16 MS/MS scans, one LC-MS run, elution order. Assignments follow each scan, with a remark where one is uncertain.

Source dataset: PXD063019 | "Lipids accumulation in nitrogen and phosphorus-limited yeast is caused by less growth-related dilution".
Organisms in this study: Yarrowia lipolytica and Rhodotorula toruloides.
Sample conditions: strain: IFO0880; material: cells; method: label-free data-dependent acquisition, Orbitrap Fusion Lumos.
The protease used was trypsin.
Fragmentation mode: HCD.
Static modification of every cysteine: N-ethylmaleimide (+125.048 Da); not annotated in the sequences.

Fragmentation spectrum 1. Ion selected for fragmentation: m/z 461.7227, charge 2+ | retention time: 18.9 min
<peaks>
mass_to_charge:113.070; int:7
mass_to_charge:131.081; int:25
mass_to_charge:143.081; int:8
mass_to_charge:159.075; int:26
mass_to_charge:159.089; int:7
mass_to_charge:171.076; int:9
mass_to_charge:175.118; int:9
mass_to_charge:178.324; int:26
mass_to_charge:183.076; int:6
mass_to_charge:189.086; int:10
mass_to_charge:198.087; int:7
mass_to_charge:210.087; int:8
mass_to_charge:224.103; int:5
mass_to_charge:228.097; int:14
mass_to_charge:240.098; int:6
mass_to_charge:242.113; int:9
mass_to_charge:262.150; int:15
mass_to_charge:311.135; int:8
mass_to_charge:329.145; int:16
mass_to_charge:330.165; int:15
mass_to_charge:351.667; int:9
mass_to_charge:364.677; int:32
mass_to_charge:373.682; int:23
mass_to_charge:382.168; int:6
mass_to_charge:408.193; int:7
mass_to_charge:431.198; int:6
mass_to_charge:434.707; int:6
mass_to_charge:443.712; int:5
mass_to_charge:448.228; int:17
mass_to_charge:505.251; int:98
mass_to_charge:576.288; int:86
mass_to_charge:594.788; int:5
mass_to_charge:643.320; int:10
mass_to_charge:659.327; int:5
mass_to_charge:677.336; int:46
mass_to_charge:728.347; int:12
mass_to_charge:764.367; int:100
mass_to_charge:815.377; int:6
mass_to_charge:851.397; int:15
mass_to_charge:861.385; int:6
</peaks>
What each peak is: y1 = 175.118, y2 = 262.150, y3 = 448.228, y4 = 505.251, y5 = 576.288, y6 = 677.336, y7 = 764.367, y8 = 851.397, b2 = 159.075, y3-NH3 = 431.198, y6-H2O = 659.327, y6-H2O^2 = 330.165, y7-H2O^2 = 373.682, b3-H2O = 228.097, b4-H2O = 329.145, a2 = 131.081, int. ST-H2O = 171.076, int. ST = 189.086, Imm-W = 159.089
Candidate: ASSTAGWSR
Chance of being right: 0.99
Intensity explained: 74% | Stretches of unproven order: none

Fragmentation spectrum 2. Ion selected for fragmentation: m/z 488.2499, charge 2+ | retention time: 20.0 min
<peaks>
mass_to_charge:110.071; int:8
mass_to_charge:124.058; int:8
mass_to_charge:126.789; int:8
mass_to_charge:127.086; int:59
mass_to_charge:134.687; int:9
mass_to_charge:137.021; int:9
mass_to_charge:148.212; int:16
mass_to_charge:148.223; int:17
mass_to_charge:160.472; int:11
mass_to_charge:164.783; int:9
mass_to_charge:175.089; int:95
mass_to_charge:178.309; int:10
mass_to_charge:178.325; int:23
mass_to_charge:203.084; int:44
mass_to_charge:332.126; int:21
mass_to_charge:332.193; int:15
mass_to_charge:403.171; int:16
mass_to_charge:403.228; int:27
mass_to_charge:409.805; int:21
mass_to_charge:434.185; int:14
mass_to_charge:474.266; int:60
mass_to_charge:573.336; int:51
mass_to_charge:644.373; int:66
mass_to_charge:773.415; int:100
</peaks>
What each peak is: y6 = 644.373, y7 = 773.415, b2 = 203.084, b3 = 332.126, a2 = 175.089
Candidate: MAEVDAALR
Chance of being right: 0.25

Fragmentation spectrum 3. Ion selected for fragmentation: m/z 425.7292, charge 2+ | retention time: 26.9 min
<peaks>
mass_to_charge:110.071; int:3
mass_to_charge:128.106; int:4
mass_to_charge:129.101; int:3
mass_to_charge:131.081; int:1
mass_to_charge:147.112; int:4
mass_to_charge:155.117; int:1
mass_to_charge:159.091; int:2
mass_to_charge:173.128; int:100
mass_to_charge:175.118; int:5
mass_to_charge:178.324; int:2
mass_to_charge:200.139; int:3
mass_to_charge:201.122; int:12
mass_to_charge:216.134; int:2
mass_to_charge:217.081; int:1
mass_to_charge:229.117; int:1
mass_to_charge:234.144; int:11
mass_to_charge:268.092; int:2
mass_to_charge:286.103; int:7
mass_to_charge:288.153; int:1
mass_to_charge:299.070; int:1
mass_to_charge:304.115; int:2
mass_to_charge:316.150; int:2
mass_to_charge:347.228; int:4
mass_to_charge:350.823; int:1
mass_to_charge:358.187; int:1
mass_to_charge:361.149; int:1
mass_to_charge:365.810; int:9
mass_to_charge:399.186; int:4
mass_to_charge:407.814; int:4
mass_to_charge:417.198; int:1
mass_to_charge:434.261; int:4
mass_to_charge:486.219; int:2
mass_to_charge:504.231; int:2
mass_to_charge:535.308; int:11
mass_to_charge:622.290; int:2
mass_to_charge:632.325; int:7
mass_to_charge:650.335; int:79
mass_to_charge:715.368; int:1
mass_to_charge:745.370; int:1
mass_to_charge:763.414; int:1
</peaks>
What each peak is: y1 = 147.112, y2 = 234.144, y3 = 347.228, y4 = 434.261, y5 = 535.308, y6 = 650.335, y7 = 763.414, b2 = 201.122, b3 = 316.150, b4 = 417.198, b5 = 504.231, y1-H2O = 129.101, y2-H2O = 216.134, y6-H2O = 632.325, b4-H2O = 399.186, b5-H2O = 486.219, a2 = 173.128, a3 = 288.153, int. DT = 217.081, int. ID = 229.117, int. DTS-H2O = 286.103, int. DTS = 304.115
Candidate: SIDTSLSK
Chance of being right: 0.99
Intensity explained: 85% | Stretches of unproven order: none

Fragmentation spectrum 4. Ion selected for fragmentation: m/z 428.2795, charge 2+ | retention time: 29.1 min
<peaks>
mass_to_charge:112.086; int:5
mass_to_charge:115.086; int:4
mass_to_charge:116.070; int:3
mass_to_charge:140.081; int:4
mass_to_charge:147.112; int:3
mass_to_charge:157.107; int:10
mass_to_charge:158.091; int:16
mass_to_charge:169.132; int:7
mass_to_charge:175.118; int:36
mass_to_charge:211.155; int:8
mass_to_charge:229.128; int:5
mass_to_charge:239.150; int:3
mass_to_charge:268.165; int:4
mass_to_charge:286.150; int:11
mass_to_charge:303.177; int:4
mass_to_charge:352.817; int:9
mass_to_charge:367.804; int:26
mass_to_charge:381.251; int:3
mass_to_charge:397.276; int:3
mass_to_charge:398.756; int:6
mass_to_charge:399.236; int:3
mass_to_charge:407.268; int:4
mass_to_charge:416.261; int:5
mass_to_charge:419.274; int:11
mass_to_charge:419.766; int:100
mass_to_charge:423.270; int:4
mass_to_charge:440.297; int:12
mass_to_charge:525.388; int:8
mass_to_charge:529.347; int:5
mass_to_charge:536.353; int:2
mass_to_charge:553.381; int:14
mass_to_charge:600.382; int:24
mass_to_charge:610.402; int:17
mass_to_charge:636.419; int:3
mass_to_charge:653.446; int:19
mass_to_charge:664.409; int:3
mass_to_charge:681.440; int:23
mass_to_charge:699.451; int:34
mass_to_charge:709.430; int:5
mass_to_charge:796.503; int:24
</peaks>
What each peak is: y1 = 175.118, y3 = 303.177, y4 = 416.261, y5 = 529.347, y6 = 600.382, y7 = 699.451, b4 = 440.297, b5 = 553.381, b6 = 610.402, b7 = 681.440, y1-H2O = 157.107, y1-NH3 = 158.091, y2-NH3 = 229.128, y3-NH3 = 286.150, y4-NH3 = 399.236, b2-NH3 = 239.150, b4-NH3 = 423.270, b5-NH3 = 536.353, b7-NH3 = 664.409, a5 = 525.388, a7 = 653.446, parent-H2O^2 = 419.274, parent-NH3^2 = 419.766, Imm-R-NH3 = 112.086
Candidate: RVALIGAR
Chance of being right: 0.98
Intensity explained: 76% | Stretches of unproven order: none

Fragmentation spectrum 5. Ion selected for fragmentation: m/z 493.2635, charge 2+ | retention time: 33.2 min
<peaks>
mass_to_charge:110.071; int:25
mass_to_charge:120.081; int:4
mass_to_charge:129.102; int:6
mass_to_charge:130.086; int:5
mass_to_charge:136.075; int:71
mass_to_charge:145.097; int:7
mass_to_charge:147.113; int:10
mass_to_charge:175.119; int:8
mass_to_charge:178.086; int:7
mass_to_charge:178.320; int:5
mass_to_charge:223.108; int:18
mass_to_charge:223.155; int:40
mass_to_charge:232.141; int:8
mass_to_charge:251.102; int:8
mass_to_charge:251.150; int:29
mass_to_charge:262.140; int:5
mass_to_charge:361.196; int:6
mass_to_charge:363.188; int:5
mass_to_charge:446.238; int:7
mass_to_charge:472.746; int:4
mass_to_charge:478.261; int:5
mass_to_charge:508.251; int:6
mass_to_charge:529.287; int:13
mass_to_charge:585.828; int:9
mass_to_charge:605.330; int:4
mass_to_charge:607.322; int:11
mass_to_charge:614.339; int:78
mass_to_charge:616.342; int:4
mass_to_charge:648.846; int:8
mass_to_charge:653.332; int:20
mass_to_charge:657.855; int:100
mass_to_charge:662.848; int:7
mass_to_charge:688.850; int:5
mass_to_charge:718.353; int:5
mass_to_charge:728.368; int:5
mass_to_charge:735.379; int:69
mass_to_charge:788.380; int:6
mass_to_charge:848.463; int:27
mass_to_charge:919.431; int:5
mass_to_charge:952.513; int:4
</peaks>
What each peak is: y1 = 175.119, y4 = 508.251, y5 = 607.322, y6 = 735.379, y7 = 848.463, b2 = 251.150, y6-NH3 = 718.353, b3-H2O = 361.196, a2 = 223.155, Imm-H = 110.071, Imm-F = 120.081
Candidate: HIQVFGER
Chance of being right: 0.95
Intensity explained: 34% | Stretches of unproven order: F5-E7

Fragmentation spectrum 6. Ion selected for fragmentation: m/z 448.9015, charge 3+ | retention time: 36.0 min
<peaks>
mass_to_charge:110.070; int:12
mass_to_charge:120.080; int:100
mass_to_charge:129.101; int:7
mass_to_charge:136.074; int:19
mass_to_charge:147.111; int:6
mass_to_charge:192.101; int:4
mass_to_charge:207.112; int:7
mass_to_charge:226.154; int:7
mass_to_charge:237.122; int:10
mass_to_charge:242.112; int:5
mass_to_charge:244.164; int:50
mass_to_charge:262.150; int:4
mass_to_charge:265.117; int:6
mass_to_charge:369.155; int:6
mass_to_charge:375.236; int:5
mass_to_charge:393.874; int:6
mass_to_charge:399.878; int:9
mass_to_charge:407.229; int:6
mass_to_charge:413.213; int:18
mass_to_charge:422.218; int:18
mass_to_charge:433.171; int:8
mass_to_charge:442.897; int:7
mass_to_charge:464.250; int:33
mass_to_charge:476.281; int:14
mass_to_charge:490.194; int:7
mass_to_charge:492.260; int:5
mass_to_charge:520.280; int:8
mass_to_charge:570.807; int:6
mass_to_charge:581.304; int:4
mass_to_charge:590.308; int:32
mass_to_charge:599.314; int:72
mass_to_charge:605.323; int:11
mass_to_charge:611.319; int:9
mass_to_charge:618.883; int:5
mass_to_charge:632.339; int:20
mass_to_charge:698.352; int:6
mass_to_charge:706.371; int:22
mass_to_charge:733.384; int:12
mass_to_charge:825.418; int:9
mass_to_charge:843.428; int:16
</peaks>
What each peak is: none made
Candidate: no peptide assigned

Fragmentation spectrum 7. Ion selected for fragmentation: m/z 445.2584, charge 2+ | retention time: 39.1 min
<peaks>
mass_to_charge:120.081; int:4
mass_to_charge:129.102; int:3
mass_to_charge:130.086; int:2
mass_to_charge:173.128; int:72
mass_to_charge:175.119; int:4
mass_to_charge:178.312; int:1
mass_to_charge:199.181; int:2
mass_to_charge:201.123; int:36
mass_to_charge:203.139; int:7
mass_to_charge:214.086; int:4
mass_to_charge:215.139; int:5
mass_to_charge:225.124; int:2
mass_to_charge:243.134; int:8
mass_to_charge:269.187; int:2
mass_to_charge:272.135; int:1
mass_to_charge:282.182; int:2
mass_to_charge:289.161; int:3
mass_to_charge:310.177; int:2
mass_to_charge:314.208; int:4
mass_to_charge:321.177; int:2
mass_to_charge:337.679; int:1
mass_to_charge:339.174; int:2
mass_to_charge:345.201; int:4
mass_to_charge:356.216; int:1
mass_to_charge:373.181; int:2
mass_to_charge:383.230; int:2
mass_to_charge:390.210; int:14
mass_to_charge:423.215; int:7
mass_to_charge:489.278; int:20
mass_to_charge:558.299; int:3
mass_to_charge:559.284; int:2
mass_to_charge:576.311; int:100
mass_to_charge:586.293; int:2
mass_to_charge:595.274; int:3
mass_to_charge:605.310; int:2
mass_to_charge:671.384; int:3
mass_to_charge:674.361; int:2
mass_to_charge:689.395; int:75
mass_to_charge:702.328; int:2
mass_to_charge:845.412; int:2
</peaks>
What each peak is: y1 = 175.119, y2 = 289.161, y3 = 390.210, y4 = 489.278, y5 = 576.311, y6 = 689.395, y6^2 = 345.201, b2 = 201.123, b3 = 314.208, y2-NH3 = 272.135, y3-NH3 = 373.181, y5-H2O = 558.299, y5-NH3 = 559.284, y6-H2O = 671.384, b4-H2O = 383.230, a2 = 173.128
Candidate: SLISVTNR
Chance of being right: 0.98
Intensity explained: 83% | Stretches of unproven order: S1-L2

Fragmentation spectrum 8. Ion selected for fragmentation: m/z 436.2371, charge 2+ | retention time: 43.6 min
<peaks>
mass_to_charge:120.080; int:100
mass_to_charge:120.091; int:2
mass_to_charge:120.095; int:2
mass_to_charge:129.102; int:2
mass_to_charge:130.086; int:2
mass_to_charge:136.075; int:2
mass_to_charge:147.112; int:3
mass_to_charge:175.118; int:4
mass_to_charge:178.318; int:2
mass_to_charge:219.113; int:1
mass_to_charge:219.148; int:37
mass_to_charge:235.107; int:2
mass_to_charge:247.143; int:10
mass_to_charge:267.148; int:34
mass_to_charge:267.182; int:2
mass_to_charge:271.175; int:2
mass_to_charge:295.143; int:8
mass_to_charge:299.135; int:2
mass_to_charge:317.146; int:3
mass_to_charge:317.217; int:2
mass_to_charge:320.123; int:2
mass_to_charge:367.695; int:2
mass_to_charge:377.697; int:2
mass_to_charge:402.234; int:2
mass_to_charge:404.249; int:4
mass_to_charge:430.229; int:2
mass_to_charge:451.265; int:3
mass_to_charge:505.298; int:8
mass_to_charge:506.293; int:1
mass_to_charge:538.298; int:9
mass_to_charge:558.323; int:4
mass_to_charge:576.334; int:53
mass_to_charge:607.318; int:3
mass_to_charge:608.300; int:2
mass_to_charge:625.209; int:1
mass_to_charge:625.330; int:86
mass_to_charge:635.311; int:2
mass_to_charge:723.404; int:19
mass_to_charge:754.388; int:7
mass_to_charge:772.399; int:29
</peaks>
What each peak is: y1 = 175.118, y3 = 451.265, y4 = 538.298, y5 = 625.330, y6 = 772.399, b2 = 247.143, y2-NH3 = 271.175, y5-H2O = 607.318, y5-NH3 = 608.300, y6-H2O = 754.388, y6-H2O^2 = 377.697, a2 = 219.148, int. FS = 235.107, Imm-F = 120.080, Imm-Y = 136.075
Candidate: VFSSYLR
Chance of being right: 0.95
Intensity explained: 64% | Stretches of unproven order: Y5-L6
Probably co-isolated: FFATSGIK (2+, m/z 435.74): y1 = 147.112, b2 = 295.143, y3 = 317.217, y4 = 404.249, y5 = 505.298, y6 = 576.334, y7 = 723.404

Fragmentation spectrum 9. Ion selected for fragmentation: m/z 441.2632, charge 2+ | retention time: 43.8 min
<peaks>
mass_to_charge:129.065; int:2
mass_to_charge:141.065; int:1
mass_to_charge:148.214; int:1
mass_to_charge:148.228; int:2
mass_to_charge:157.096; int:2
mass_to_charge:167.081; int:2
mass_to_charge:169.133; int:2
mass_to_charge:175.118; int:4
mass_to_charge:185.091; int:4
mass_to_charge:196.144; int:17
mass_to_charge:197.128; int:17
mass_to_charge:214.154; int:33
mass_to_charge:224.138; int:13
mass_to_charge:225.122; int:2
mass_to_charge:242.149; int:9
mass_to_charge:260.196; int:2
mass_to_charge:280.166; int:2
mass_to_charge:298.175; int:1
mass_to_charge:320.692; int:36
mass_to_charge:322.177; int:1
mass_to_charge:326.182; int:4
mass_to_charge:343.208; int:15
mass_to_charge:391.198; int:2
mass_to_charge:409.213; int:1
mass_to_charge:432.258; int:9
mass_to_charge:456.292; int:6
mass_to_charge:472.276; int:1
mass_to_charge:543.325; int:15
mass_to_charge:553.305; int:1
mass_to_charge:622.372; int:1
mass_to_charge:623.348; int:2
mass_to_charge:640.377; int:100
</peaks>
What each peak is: y1 = 175.118, y3 = 343.208, y4 = 456.292, y5 = 543.325, y6 = 640.377, y6^2 = 320.692, b2 = 242.149, y3-NH3 = 326.182, y6-H2O = 622.372, y6-NH3 = 623.348, b2-H2O = 224.138, b2-NH3 = 225.122, b3-NH3 = 322.177, a2 = 214.154, parent-H2O^2 = 432.258, int. PS-CO = 157.096, int. PS-H2O = 167.081, int. PS = 185.091, int. LPS-H2O = 280.166, int. LPS = 298.175
Candidate: QLPSLPAR
Chance of being right: 0.95
Intensity explained: 84% | Stretches of unproven order: Q1-L2, P6-A7

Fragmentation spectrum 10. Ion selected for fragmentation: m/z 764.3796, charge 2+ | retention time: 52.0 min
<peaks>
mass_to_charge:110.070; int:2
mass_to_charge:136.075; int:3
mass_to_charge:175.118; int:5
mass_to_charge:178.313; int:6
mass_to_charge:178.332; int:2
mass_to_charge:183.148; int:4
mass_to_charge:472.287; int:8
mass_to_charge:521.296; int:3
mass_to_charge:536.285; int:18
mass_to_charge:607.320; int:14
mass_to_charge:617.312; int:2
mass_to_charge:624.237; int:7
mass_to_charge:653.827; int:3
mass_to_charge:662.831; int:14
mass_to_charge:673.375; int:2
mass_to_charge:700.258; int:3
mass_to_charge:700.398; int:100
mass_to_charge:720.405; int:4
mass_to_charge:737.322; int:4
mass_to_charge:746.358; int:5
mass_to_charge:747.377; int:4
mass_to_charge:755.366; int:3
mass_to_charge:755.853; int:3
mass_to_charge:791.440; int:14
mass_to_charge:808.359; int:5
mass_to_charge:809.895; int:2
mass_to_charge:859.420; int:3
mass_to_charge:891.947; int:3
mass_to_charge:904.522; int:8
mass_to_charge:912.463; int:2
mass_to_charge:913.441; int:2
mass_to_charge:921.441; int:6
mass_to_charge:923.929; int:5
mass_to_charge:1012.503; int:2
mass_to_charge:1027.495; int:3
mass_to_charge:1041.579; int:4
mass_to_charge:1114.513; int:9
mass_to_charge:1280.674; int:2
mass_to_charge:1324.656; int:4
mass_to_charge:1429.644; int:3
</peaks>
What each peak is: y1 = 175.118, y5 = 607.320, y6 = 720.405, y7 = 791.440, y8 = 904.522, y9 = 1041.579, y9^2 = 521.296, b6 = 624.237, b7 = 737.322, b8 = 808.359, b9 = 921.441, y12-NH3 = 1324.656, y12-NH3^2 = 662.831, Imm-H = 110.070, Imm-Y = 136.075
Candidate: (+42.01)-SGGNEHLALPAYTR
Chance of being right: 0.90
Intensity explained: 32% | Stretches of unproven order: S1-E5, P10-T13

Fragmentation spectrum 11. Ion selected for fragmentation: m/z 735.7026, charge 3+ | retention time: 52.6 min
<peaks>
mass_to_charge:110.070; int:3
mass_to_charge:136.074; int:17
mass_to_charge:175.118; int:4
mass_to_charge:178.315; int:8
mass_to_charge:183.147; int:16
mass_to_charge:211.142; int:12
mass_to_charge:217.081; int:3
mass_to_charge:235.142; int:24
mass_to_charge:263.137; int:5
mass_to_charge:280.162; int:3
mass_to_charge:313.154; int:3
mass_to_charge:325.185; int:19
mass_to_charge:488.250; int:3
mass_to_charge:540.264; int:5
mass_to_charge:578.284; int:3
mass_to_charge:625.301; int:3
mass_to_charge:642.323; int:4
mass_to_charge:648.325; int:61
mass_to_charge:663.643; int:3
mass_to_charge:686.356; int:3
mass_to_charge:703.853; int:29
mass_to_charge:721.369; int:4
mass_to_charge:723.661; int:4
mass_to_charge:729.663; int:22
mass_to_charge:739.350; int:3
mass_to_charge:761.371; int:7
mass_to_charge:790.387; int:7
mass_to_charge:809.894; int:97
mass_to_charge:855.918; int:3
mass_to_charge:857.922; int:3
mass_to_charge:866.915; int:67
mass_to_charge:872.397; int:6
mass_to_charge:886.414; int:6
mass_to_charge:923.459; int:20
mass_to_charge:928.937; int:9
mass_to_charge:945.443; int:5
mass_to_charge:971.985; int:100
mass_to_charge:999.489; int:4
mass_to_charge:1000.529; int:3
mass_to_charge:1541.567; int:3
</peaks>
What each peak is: y1 = 175.118, y12^2 = 703.853, y13^2 = 761.371, y14^2 = 809.894, y15^2 = 866.915, y16^2 = 923.459, y17^2 = 971.985, y17^3 = 648.325, b2 = 263.137, a2 = 235.142, int. PL-CO = 183.147, int. PL = 211.142, int. ES = 217.081, int. PLN = 325.185, Imm-Y = 136.074
Candidate: YVPLNPDGTESAEYLPQRR
Chance of being right: 0.90
Intensity explained: 80% | Stretches of unproven order: Y1-V2, G8-R18

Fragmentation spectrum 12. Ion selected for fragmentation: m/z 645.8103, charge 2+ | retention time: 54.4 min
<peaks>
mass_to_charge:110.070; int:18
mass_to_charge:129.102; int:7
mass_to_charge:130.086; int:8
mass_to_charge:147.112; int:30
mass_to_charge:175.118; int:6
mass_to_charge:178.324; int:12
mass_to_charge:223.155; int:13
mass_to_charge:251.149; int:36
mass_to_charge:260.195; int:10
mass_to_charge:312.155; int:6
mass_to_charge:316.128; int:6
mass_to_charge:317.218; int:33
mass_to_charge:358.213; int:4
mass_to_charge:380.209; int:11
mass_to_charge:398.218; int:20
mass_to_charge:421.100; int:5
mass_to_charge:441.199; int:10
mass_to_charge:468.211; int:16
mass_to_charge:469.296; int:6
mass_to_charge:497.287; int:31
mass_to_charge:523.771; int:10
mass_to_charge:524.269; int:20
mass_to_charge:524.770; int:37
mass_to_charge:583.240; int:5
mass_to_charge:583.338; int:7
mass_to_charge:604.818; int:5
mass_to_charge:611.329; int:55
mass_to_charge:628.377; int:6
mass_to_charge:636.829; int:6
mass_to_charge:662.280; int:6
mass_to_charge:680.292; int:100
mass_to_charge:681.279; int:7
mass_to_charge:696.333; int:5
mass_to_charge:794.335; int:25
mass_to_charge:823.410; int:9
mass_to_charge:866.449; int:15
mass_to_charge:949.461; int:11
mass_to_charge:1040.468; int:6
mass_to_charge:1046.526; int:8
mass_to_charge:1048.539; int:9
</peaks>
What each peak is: none made
Candidate: none found

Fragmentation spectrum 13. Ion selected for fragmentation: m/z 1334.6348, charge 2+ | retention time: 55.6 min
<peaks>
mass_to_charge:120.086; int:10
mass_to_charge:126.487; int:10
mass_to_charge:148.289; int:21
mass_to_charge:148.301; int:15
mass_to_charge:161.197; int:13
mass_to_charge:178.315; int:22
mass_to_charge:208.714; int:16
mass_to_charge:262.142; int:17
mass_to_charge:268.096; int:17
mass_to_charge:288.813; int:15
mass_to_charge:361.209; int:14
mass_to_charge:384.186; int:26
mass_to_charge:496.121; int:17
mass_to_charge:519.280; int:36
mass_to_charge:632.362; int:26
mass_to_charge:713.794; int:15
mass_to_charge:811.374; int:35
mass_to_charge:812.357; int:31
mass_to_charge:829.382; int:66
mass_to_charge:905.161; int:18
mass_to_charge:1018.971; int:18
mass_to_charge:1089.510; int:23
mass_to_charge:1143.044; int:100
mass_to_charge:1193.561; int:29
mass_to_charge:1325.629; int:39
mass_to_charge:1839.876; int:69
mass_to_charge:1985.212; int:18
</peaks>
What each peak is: none made
Candidate: no reliable match

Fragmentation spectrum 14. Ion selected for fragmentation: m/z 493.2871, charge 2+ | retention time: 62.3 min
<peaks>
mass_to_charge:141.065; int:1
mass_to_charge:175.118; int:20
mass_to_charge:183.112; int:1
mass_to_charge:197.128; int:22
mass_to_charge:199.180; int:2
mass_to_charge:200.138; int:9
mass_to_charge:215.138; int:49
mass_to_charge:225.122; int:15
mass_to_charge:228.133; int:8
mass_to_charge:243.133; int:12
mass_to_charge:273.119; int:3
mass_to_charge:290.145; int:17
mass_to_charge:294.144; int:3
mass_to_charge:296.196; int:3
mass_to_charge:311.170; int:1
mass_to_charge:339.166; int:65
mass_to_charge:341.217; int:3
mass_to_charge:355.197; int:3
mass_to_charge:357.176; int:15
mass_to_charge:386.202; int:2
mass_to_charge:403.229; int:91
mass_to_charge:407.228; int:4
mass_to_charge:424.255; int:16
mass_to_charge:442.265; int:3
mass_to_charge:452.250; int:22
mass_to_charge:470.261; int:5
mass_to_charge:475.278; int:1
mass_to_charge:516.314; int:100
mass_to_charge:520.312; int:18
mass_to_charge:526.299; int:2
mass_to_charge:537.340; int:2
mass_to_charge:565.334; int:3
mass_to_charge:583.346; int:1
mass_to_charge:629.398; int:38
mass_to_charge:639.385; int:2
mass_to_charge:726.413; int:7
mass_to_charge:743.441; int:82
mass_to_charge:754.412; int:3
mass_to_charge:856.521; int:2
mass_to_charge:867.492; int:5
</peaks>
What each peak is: y1 = 175.118, y2 = 290.145, y3 = 403.229, y4 = 516.314, y5 = 629.398, y6 = 743.441, y7 = 856.521, b2 = 243.133, b3 = 357.176, b4 = 470.261, b5 = 583.346, y2-NH3 = 273.119, y3-NH3 = 386.202, y6-NH3 = 726.413, b2-H2O = 225.122, b3-H2O = 339.166, b4-H2O = 452.250, b5-H2O = 565.334, a2 = 215.138, a4 = 442.265, int. LN-CO = 200.138, int. LN = 228.133, int. LNL = 341.217
Candidate: ELNLILDR
Chance of being right: 0.99
Intensity explained: 87% | Stretches of unproven order: none

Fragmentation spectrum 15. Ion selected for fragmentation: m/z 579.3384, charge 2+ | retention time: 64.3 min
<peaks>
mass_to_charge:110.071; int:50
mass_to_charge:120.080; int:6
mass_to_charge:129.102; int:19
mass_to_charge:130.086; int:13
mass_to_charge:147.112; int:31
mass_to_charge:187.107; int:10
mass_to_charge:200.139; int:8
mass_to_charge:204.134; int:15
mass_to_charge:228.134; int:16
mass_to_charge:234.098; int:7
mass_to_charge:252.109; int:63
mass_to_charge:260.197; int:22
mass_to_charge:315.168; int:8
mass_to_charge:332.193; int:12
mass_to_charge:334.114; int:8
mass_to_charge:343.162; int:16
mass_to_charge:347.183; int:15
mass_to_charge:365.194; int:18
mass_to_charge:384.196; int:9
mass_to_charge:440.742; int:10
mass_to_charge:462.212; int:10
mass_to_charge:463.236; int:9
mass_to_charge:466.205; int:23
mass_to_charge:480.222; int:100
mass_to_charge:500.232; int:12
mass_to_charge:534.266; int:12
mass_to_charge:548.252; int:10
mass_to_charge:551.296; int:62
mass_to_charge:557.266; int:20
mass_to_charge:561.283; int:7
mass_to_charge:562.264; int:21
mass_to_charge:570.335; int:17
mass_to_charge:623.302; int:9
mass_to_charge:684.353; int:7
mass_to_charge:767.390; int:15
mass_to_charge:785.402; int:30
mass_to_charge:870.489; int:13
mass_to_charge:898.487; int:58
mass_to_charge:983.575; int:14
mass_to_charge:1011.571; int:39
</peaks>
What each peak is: y1 = 147.112, y2 = 260.197, b4 = 500.232, b6 = 684.353, b7 = 785.402, b8 = 898.487, b9 = 1011.571, y1-H2O = 129.102, y1-NH3 = 130.086, b7-H2O = 767.390, b7-H2O^2 = 384.196, b8-H2O^2 = 440.742, a8 = 870.489, a9 = 983.575, parent-H2O^2 = 570.335
Candidate: RPMDLATLLK
Chance of being right: 0.95
Intensity explained: 37% | Stretches of unproven order: R1-D4, L5-A6

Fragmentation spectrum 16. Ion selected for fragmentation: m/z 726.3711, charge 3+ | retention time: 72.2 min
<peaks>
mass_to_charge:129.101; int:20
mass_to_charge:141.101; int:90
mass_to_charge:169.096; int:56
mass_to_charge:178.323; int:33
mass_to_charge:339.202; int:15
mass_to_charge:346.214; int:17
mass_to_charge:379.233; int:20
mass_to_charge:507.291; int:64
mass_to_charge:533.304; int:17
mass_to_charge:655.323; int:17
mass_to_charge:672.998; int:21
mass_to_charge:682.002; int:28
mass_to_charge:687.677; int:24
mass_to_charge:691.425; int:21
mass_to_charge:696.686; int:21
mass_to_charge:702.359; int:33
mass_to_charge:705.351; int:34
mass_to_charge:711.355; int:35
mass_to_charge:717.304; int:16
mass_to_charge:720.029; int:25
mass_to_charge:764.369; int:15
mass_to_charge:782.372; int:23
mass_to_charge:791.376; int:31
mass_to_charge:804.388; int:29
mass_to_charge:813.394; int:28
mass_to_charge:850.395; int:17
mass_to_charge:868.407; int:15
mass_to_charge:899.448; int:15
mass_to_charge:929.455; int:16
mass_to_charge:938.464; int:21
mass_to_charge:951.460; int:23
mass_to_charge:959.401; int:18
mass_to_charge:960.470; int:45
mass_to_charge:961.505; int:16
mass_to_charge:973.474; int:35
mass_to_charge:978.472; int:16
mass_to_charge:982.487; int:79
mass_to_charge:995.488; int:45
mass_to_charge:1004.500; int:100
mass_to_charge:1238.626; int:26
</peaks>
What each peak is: none made
Candidate: unidentified